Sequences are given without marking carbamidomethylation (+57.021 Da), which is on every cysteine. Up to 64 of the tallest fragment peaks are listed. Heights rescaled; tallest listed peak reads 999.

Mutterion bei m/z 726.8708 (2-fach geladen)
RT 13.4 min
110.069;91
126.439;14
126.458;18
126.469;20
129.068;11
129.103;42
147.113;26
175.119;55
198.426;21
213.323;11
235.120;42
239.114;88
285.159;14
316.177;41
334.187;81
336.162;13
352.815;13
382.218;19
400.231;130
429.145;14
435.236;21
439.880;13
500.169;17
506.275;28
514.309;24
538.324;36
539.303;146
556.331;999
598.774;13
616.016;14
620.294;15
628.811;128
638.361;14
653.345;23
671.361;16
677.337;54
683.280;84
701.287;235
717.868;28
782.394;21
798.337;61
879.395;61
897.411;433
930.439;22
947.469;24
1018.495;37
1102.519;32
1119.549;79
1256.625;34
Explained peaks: {"175.119": "y1 +R", "556.331": "y4 +PRQ", "671.361": "y5 +D", "947.469": "y7 +FE", "1018.495": "y8 +A", "1119.549": "y9 +T", "1256.625": "y10 +H", "628.811": "y10(2+)", "677.337": "y11(2+) +P", "334.187": "b3 +VPH", "435.236": "b4 +T", "506.275": "b5 +A", "653.345": "b6 +F", "782.394": "b7 +E", "897.411": "b8 +D", "538.324": "y4-H2O", "539.303": "y4-NH3", "930.439": "y7-NH3", "1102.519": "y9-NH3", "620.294": "y10-NH3(2+)", "316.177": "b3-H2O", "879.395": "b8-H2O", "717.868": "parent-H2O(2+)", "235.120": "int PH", "239.114": "int HT", "382.218": "int PRQ", "110.069": "imm H"}
Potential peptides:
* VPHTAFEDPRQR - 99%
Modifications: none; Chemical formula: C63H97N21O19; Monoisotopic mass: 1451.7270 Da; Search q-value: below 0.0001; Observed mass: 1451.727 Da

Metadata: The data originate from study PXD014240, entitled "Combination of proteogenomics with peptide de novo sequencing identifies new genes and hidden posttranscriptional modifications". organism=Sordaria macrospora. Recorded for this sample: strain: R19027 (wild type); genotype: wild type; genome: PRJNA391581; material: mycelium; time: 7 days; medium: BMM liquid medium; method: trypsin digestion, pH 8. The peptides come from proteins digested with trypsin.